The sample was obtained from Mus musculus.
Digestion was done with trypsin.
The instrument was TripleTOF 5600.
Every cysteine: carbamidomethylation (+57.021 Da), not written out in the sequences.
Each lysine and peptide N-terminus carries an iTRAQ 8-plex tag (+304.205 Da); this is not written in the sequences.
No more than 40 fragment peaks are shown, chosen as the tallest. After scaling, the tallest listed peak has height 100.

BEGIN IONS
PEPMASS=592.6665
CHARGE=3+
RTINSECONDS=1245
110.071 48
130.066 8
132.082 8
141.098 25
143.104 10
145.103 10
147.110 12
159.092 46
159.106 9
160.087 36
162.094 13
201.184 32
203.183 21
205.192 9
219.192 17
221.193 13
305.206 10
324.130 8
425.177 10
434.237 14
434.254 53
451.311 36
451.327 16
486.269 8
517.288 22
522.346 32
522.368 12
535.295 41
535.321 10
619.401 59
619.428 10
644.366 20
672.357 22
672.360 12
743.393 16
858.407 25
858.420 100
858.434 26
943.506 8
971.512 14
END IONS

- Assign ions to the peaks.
  m/z 451.311: y1 +K
m/z 522.346: y2 +A
m/z 619.401: y3 +P
m/z 434.254: b1 +E
m/z 535.295: b2 +T
m/z 672.360: b3 +H
m/z 743.393: b4 +A
m/z 858.420: b5 +D
m/z 971.512: b6 +L
m/z 517.288: b2-H2O
m/z 644.366: a3
m/z 943.506: a6
m/z 324.130: internal HAD
m/z 425.177: internal THAD
m/z 110.071: immonium H
m/z 159.092: immonium W

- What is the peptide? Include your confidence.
  ETHADLWPAK
How sure: 99%
Other contenders: n/a

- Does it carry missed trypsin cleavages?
  None present.

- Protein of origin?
  Coatomer subunit beta' (Copb2, O55029), residues 813 to 822.